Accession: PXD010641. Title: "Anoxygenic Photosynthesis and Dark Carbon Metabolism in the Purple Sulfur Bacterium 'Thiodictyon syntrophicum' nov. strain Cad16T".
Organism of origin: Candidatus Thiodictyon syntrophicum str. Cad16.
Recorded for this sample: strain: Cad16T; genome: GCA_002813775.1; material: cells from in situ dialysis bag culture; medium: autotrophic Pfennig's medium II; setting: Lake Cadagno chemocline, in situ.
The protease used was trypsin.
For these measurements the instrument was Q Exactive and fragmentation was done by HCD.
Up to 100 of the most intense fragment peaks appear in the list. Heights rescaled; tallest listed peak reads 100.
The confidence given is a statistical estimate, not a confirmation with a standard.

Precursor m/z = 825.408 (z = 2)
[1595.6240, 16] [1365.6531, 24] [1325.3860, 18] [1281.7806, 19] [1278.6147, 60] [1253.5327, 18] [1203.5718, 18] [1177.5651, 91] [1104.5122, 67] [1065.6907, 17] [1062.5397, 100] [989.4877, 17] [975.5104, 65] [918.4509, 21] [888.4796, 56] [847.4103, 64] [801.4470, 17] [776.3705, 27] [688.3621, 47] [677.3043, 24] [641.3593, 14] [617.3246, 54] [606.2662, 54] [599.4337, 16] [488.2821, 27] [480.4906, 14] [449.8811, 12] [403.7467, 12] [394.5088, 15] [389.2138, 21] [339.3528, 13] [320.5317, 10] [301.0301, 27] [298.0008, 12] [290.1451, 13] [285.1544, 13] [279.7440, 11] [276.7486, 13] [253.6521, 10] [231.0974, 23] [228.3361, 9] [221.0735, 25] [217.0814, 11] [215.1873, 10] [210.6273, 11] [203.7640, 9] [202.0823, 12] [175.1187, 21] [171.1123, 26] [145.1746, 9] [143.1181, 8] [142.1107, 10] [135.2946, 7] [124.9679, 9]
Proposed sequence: VANSTDSSSLAEVVDR - probable
Formula: C66H112N20O29; Intensity explained: 49%; Cleavages seen: 14 of 15; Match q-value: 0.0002; Taxon: Candidatus Thiodictyon; Measured neutral mass: 1648.801 Da
Ion assignments: 175.1187 [y1 +R] | 290.1451 [y2 +D] | 389.2138 [y3 +V] | 488.2821 [y4 +V] | 617.3246 [y5 +E] | 688.3621 [y6 +A] | 801.4470 [y7 +L] | 888.4796 [y8 +S] | 975.5104 [y9 +S] | 1062.5397 [y10 +S] | 1177.5651 [y11 +D] | 1278.6147 [y12 +T] | 1365.6531 [y13 +S] | 171.1123 [b2 +VA] | 285.1544 [b3 +N] | 143.1181 [a2] | 202.0823 [internal NS] | 217.0814 [internal TD]
Further peaks fit a co-eluting peptide: TEESVDAAAVAGGMEGR [z=2] - 231.0974 [b2] | 606.2662 [y6] | 677.3043 [y7] | 776.3705 [y8] | 847.4103 [y9] | 918.4509 [y10] | 989.4877 [y11] | 1104.5122 [y12] | 1203.5718 [y13]